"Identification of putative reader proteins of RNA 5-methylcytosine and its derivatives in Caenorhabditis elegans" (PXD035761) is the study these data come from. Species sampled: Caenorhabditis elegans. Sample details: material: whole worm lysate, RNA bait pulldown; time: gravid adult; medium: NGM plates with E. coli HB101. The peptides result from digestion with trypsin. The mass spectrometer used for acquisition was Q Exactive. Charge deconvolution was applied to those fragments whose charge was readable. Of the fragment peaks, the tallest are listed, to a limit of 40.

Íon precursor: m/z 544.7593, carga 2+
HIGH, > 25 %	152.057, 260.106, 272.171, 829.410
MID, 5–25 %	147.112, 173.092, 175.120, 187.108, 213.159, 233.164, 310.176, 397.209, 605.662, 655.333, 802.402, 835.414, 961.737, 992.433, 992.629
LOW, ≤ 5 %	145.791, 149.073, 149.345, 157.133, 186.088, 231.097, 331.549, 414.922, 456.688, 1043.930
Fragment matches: 147.112 y1 +K, 310.176 y2 +Y, 397.209 y3 +S, 829.410 y7, 260.106 b2 +MQ
Assignment: MQMSTISYK
Probability correct: 0.99
Modifications: none
Formula: C46H77N11O15S2
Matched intensity: 22%
Protein: Mediator of RNA polymerase II transcription subunit 12 (dpy-22, Q20497)
Precursor neutral mass: 1087.504 Da
Residues the ladder does not order: M1-Q2, M3-I6